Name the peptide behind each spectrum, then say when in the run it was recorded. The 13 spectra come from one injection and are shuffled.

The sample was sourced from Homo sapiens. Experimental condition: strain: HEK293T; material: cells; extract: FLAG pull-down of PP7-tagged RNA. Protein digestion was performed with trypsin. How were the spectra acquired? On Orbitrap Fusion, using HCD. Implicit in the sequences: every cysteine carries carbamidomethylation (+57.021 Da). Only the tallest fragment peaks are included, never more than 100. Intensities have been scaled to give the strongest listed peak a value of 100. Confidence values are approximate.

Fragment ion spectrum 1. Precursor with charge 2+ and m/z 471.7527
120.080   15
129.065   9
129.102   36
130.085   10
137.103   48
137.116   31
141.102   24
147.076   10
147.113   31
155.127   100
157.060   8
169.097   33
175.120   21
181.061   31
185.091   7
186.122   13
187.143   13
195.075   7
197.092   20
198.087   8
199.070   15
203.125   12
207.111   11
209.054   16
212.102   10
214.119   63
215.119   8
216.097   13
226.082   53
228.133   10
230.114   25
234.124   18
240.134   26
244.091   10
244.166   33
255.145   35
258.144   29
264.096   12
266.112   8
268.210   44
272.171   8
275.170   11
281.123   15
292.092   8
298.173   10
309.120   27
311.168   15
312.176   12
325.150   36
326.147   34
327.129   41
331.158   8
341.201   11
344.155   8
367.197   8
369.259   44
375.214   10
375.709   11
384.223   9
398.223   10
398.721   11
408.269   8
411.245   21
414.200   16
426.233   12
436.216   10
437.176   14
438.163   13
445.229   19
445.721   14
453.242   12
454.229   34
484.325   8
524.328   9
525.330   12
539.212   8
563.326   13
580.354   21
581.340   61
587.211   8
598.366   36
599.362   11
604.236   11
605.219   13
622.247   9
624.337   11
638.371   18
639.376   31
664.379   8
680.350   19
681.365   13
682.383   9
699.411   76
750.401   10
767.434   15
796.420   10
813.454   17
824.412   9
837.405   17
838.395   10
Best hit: ENTQTTIK(+8)
Conf.: 99%
Alternative assignments: none
Peak identities: 155.127 -> y1 +K(+8), 268.210 -> y2 +I, 369.259 -> y3 +T, 598.366 -> y5 +QT, 699.411 -> y6 +T, 813.454 -> y7 +N, 244.091 -> b2 +EN, 137.116 -> y1-H2O, 580.354 -> y5-H2O, 581.340 -> y5-NH3, 682.383 -> y6-NH3, 341.201 -> y6-H2O^2, 796.420 -> y7-NH3, 398.223 -> y7-H2O^2, 398.721 -> y7-NH3^2, 226.082 -> b2-H2O, 327.129 -> b3-H2O, 216.097 -> a2, 326.147 -> int(NTQ-H2O), 331.158 -> int(TQT), 344.155 -> int(NTQ)
tR = 29.8 min

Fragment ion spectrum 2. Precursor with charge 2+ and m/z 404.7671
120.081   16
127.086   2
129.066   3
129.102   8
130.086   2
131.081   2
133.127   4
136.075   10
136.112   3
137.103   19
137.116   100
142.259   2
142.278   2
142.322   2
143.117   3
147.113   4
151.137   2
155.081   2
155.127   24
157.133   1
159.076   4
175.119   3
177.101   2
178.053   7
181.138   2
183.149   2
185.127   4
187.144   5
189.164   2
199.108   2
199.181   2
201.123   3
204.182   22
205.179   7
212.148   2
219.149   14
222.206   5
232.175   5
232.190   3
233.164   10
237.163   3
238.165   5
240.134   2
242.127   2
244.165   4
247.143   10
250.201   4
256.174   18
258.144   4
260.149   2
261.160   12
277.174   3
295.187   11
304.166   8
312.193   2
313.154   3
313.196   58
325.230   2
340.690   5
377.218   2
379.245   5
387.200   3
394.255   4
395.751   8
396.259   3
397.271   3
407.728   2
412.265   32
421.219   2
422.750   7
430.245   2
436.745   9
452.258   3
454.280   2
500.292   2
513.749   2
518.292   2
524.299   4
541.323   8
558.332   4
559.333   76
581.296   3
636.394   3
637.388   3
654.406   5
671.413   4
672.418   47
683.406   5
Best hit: K(+8)IFVGTK(+8)
Conf.: 99%
Alternative assignments: none
Peak identities: 155.127 -> y1 +K(+8), 256.174 -> y2 +T, 313.196 -> y3 +G, 412.265 -> y4 +V, 559.333 -> y5 +F, 672.418 -> y6 +I, 250.201 -> b2 +K(+8)I, 397.271 -> b3 +F, 654.406 -> b6 +VGT, 137.116 -> y1-H2O, 238.165 -> y2-H2O, 295.187 -> y3-H2O, 394.255 -> y4-H2O, 541.323 -> y5-H2O, 232.190 -> b2-H2O, 636.394 -> b6-H2O, 222.206 -> a2, 131.081 -> int(GT-CO), 159.076 -> int(GT), 219.149 -> int(FV-CO), 233.164 -> int(IF-CO), 240.134 -> int(VGT-H2O), 247.143 -> int(FV), 258.144 -> int(VGT), 261.160 -> int(IF), 304.166 -> int(FVG), 120.081 -> immonium F
tR = 39.3 min

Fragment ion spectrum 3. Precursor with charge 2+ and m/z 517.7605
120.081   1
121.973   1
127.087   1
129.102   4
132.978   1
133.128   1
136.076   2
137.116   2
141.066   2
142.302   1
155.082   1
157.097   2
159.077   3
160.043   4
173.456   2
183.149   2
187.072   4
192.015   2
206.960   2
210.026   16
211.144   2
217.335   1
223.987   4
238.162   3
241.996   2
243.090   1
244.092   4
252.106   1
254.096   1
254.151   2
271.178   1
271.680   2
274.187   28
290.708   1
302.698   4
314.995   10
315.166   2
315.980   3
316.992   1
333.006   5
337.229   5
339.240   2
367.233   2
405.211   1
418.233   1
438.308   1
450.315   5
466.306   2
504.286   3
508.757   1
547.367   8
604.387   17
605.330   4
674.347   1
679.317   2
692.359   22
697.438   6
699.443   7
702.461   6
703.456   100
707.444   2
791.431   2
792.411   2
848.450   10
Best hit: GEGVSTVGYR(+10)
Conf.: 99%
Alternative assignments: none
Peak identities: 405.211 -> y3 +GYR(+10), 504.286 -> y4 +V, 605.330 -> y5 +T, 692.359 -> y6 +S, 791.431 -> y7 +V, 848.450 -> y8 +G, 187.072 -> b2 +GE, 244.092 -> b3 +G, 674.347 -> y6-H2O, 159.077 -> a2, 508.757 -> parent-H2O^2, 136.076 -> immonium Y
tR = 51.3 min

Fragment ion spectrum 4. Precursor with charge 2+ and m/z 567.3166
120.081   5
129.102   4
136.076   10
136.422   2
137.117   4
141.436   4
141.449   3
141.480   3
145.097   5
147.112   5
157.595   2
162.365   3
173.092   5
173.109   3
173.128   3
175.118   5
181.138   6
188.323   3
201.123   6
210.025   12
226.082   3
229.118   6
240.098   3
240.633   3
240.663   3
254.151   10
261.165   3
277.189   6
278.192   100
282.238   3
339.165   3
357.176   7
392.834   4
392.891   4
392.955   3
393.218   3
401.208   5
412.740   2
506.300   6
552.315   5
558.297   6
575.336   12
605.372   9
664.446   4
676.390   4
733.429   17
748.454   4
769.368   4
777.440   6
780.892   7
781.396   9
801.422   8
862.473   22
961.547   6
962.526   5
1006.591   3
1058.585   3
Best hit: ATVEQVLDPR(+6)
Conf.: 99%
Alternative assignments: none
Peak identities: 181.138 -> y1 +R(+6), 278.192 -> y2 +P, 393.218 -> y3 +D, 506.300 -> y4 +L, 605.372 -> y5 +V, 733.429 -> y6 +Q, 862.473 -> y7 +E, 961.547 -> y8 +V, 173.092 -> b2 +AT, 401.208 -> b4 +VE, 261.165 -> y2-NH3, 254.151 -> b3-H2O, 145.097 -> a2, 173.128 -> int(TV-CO), 201.123 -> int(TV), 229.118 -> int(VE), 339.165 -> int(VEQ-H2O), 357.176 -> int(VEQ)
tR = 81.9 min

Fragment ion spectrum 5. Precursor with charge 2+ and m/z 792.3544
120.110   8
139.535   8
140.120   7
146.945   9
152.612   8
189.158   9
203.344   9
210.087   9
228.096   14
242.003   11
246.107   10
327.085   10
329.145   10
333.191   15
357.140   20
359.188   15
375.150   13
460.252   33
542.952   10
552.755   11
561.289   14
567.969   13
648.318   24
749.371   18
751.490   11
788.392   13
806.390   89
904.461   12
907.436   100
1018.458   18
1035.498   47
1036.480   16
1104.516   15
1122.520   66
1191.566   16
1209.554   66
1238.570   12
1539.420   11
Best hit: TGSESSQTGTSTTSSR(+10)
Conf.: 99%
Alternative assignments: none
Peak identities: 359.188 -> y3 +SSR(+10), 561.289 -> y5 +TT, 648.318 -> y6 +S, 749.371 -> y7 +T, 806.390 -> y8 +G, 907.436 -> y9 +T, 1035.498 -> y10 +Q, 1122.520 -> y11 +S, 1209.554 -> y12 +S, 246.107 -> b3 +TGS, 375.150 -> b4 +E, 788.392 -> y8-H2O, 1018.458 -> y10-NH3, 1104.516 -> y11-H2O, 552.755 -> y11-H2O^2, 1191.566 -> y12-H2O, 228.096 -> b3-H2O, 357.140 -> b4-H2O
tR = 25.6 min

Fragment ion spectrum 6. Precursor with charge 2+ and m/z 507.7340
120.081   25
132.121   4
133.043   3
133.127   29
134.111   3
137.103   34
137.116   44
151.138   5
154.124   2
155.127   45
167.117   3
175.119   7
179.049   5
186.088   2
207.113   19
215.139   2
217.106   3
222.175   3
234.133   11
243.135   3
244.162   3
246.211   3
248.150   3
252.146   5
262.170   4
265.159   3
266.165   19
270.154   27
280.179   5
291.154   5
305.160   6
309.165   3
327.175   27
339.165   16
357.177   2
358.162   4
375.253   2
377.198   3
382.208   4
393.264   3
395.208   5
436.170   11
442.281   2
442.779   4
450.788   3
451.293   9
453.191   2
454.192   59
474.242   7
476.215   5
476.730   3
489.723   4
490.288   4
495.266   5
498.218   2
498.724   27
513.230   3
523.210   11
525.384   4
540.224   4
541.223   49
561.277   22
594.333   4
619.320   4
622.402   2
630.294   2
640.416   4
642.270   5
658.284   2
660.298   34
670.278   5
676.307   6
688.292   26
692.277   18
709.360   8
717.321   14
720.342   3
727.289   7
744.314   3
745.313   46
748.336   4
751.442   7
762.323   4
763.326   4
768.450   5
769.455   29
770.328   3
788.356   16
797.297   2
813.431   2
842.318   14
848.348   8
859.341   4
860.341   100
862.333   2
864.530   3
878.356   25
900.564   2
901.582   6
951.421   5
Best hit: R(+10)GDDSFGDK(+8)
Conf.: 99%
Alternative assignments: none
Peak identities: 155.127 -> y1 +K(+8), 270.154 -> y2 +D, 327.175 -> y3 +G, 474.242 -> y4 +F, 561.277 -> y5 +S, 676.307 -> y6 +D, 848.348 -> y8 +GD, 339.165 -> b3 +R(+10)GD, 454.192 -> b4 +D, 541.223 -> b5 +S, 688.292 -> b6 +F, 745.313 -> b7 +G, 860.341 -> b8 +D, 137.116 -> y1-H2O, 252.146 -> y2-H2O, 309.165 -> y3-H2O, 207.113 -> b2-NH3, 523.210 -> b5-H2O, 670.278 -> b6-H2O, 513.230 -> a5, 660.298 -> a6, 717.321 -> a7, 498.724 -> parent-H2O^2, 120.081 -> immonium F
tR = 28.9 min

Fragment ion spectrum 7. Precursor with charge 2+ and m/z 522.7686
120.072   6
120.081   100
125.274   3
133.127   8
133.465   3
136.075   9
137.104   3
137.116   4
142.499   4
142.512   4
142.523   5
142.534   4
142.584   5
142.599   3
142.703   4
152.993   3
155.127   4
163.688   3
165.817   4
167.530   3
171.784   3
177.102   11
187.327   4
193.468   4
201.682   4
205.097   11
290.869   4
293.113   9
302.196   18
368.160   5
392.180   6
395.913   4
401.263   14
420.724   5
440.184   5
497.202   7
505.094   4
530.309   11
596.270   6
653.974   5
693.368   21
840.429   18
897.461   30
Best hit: FGFYEVFK(+8)
Conf.: 99%
Alternative assignments: none
Peak identities: 155.127 -> y1 +K(+8), 302.196 -> y2 +F, 401.263 -> y3 +V, 530.309 -> y4 +E, 693.368 -> y5 +Y, 840.429 -> y6 +F, 420.724 -> y6^2, 897.461 -> y7 +G, 205.097 -> b2 +FG, 137.116 -> y1-H2O, 177.102 -> a2, 293.113 -> int(YE), 368.160 -> int(GFY), 392.180 -> int(YEV), 497.202 -> int(GFYE), 120.081 -> immonium F, 136.075 -> immonium Y
tR = 127.3 min

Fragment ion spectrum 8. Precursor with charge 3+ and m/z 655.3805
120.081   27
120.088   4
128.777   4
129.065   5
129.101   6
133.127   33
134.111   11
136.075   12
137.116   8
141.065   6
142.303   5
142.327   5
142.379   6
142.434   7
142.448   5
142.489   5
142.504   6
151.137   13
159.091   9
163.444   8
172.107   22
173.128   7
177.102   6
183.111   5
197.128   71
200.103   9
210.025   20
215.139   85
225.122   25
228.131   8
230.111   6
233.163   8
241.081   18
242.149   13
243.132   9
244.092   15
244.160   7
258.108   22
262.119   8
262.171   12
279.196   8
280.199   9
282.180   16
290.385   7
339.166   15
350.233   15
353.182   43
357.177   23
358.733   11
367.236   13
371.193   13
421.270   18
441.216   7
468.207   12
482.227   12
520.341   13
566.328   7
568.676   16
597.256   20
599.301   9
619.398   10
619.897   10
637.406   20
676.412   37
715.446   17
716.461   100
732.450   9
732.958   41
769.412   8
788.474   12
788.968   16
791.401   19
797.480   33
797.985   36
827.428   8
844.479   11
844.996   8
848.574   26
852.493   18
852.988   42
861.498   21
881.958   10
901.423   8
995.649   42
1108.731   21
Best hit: ELQELNELFK(+4)PVVAAQK(+4)
Conf.: 99%
Alternative assignments: none
Peak identities: 151.137 -> y1 +K(+4), 279.196 -> y2 +Q, 350.233 -> y3 +A, 421.270 -> y4 +A, 520.341 -> y5 +V, 619.398 -> y6 +V, 716.461 -> y7 +P, 358.733 -> y7^2, 848.574 -> y8 +K(+4), 995.649 -> y9 +F, 1108.731 -> y10 +L, 676.412 -> y12^2 +NE, 732.958 -> y13^2 +L, 797.480 -> y14^2 +E, 861.498 -> y15^2 +Q, 243.132 -> b2 +EL, 371.193 -> b3 +Q, 133.127 -> y1-H2O, 134.111 -> y1-NH3, 262.171 -> y2-NH3, 788.474 -> y14-H2O^2, 788.968 -> y14-NH3^2, 852.493 -> y15-H2O^2, 852.988 -> y15-NH3^2, 225.122 -> b2-H2O, 353.182 -> b3-H2O, 482.227 -> b4-H2O, 215.139 -> a2, 172.107 -> int(AQ-CO), 197.128 -> int(PV), 200.103 -> int(AQ), 230.111 -> int(QE-CO), 242.149 -> int(LQ), 244.092 -> int(NE), 258.108 -> int(QE), 339.166 -> int(ELN-H2O), 357.177 -> int(ELN), 367.236 -> int(PVVA), 566.328 -> int(PVVAAQ), 120.081 -> immonium F, 797.985 -> y14^2+i
tR = 126.3 min

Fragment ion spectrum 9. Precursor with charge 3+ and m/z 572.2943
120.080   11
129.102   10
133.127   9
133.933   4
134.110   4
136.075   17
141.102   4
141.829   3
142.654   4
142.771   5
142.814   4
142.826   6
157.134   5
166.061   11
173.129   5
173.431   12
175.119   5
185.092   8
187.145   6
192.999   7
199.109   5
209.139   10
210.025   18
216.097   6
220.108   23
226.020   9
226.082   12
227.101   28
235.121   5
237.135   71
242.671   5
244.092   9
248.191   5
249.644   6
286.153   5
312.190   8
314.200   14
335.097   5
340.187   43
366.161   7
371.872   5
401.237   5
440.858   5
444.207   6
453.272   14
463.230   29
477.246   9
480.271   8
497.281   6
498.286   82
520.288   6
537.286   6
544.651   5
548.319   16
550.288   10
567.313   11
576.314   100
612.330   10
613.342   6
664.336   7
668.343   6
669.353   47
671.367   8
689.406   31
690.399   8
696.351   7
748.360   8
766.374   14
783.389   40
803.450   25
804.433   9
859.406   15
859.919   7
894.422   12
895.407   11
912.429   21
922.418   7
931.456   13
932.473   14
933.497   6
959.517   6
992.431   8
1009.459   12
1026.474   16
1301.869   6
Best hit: VHPEIINENGNPSYK(+4)
Conf.: 99%
Alternative assignments: none
Peak identities: 314.200 -> y2 +YK(+4), 401.237 -> y3 +S, 498.286 -> y4 +P, 249.644 -> y4^2, 612.330 -> y5 +N, 669.353 -> y6 +G, 783.389 -> y7 +N, 912.429 -> y8 +E, 1026.474 -> y9 +N, 237.135 -> b2 +VH, 463.230 -> b4 +PE, 576.314 -> b5 +I, 689.406 -> b6 +I, 803.450 -> b7 +N, 932.473 -> b8 +E, 133.127 -> y1-H2O, 134.110 -> y1-NH3, 480.271 -> y4-H2O, 766.374 -> y7-NH3, 894.422 -> y8-H2O, 895.407 -> y8-NH3, 1009.459 -> y9-NH3, 209.139 -> a2, 548.319 -> a5, 185.092 -> int(PS), 199.109 -> int(PE-CO), 216.097 -> int(NE-CO), 226.082 -> int(NE-H2O), 227.101 -> int(PE), 235.121 -> int(HP), 244.092 -> int(NE), 340.187 -> int(PEI), 453.272 -> int(PEII), 477.246 -> int(HPEI), 567.313 -> int(PEIIN), 136.075 -> immonium Y
tR = 60.6 min

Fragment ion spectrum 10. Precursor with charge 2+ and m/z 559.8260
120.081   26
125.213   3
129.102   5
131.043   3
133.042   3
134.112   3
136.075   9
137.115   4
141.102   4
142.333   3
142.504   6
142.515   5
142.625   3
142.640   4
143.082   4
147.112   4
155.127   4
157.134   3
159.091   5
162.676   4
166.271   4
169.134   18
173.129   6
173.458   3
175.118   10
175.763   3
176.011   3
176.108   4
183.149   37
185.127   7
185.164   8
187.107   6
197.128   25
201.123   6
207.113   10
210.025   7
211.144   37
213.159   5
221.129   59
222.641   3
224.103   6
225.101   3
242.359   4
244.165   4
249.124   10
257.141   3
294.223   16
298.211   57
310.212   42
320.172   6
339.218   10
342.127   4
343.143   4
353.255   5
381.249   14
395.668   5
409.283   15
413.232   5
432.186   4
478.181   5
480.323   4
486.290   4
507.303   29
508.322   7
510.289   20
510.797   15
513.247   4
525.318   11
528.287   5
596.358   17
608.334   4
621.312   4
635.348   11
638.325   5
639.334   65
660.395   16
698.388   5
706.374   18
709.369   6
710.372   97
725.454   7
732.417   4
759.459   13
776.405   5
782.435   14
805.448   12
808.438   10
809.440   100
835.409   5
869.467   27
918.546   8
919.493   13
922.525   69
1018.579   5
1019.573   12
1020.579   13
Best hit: VPLVAPEDLR(+10)
Conf.: 99%
Alternative assignments: none
Peak identities: 185.127 -> y1 +R(+10), 298.211 -> y2 +L, 413.232 -> y3 +D, 639.334 -> y5 +PE, 320.172 -> y5^2, 710.372 -> y6 +A, 809.440 -> y7 +V, 922.525 -> y8 +L, 1019.573 -> y9 +P, 510.289 -> y9^2, 197.128 -> b2 +VP, 310.212 -> b3 +L, 409.283 -> b4 +V, 480.323 -> b5 +A, 169.134 -> a2, 183.149 -> int(PL-CO), 185.164 -> int(LV-CO), 211.144 -> int(PL), 213.159 -> int(LV), 342.127 -> int(PED), 381.249 -> int(PLVA), 1020.579 -> y9+i
tR = 94.9 min

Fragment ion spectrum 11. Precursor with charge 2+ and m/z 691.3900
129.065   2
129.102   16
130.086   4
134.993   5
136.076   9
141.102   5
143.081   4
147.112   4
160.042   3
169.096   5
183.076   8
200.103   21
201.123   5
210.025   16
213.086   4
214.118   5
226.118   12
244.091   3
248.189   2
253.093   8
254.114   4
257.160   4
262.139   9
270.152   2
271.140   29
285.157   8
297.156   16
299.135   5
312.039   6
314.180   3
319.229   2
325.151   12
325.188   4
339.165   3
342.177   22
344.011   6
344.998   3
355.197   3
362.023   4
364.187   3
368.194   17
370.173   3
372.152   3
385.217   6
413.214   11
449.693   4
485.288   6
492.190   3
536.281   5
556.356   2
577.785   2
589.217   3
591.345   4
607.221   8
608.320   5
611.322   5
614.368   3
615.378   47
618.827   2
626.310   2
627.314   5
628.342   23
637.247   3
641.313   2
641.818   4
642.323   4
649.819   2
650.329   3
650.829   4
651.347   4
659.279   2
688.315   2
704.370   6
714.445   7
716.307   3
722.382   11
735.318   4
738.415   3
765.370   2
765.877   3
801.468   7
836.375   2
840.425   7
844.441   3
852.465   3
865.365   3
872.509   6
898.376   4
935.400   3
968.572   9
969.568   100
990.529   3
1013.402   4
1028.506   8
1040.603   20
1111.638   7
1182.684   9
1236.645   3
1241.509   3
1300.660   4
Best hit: AQAAAPASVPAQAPK(+4)
Conf.: 99%
Alternative assignments: none
Peak identities: 248.189 -> y2 +PK(+4), 319.229 -> y3 +A, 615.378 -> y6 +PAQ, 714.445 -> y7 +V, 801.468 -> y8 +S, 872.509 -> y9 +A, 969.568 -> y10 +P, 485.288 -> y10^2, 1040.603 -> y11 +A, 1111.638 -> y12 +A, 1182.684 -> y13 +A, 200.103 -> b2 +AQ, 271.140 -> b3 +A, 342.177 -> b4 +A, 413.214 -> b5 +A, 183.076 -> b2-NH3, 254.114 -> b3-NH3, 325.151 -> b4-NH3, 650.329 -> b8-H2O, 314.180 -> a4, 385.217 -> a5, 141.102 -> int(AP-CO), 143.081 -> int(AA), 169.096 -> int(AP), 214.118 -> int(AAA), 297.156 -> int(PAQ), 355.197 -> int(PASV), 368.194 -> int(PAQA)
tR = 54.1 min

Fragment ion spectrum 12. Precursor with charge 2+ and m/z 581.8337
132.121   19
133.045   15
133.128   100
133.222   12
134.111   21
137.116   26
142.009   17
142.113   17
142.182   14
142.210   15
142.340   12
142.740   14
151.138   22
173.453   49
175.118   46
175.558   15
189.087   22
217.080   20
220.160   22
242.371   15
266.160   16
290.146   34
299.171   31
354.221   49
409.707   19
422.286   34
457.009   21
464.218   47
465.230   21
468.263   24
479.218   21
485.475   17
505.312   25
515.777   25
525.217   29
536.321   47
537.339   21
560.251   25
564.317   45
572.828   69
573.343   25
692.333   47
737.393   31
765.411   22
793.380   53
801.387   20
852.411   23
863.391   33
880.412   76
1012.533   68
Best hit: R(+6)GEDVETSK(+4)K(+4)
Conf.: 99%
Alternative assignments: none
Peak identities: 151.138 -> y1 +K(+4), 464.218 -> b4, 692.333 -> b6 +VE, 793.380 -> b7 +T, 880.412 -> b8 +S, 1012.533 -> b9 +K(+4), 133.128 -> y1-H2O, 134.111 -> y1-NH3, 863.391 -> b8-NH3, 852.411 -> a8, 572.828 -> parent-H2O^2
tR = 22.2 min

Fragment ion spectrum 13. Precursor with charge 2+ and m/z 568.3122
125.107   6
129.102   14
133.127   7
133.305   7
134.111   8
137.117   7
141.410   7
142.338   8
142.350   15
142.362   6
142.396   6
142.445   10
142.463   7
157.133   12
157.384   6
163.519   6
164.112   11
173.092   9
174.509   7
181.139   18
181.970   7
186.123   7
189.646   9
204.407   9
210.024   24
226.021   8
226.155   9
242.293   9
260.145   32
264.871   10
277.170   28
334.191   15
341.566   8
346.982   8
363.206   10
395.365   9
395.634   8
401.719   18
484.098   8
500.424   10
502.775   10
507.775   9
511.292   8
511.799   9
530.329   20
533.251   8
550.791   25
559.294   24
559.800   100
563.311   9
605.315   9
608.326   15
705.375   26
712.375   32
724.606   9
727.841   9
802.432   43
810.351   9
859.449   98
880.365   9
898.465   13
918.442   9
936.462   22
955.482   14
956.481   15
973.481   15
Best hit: NR(+6)GPPPSWGR(+6)
Conf.: 99%
Alternative assignments: none
Peak identities: 181.139 -> y1 +R(+6), 608.326 -> y5, 705.375 -> y6 +P, 802.432 -> y7 +P, 401.719 -> y7^2, 859.449 -> y8 +G, 511.292 -> y9^2 +R(+6), 277.170 -> b2 +NR(+6), 334.191 -> b3 +G, 712.375 -> b7, 898.465 -> b8 +W, 955.482 -> b9 +G, 164.112 -> y1-NH3, 502.775 -> y9-NH3^2, 260.145 -> b2-NH3, 559.800 -> parent-NH3^2, 956.481 -> b9+i
tR = 41.8 min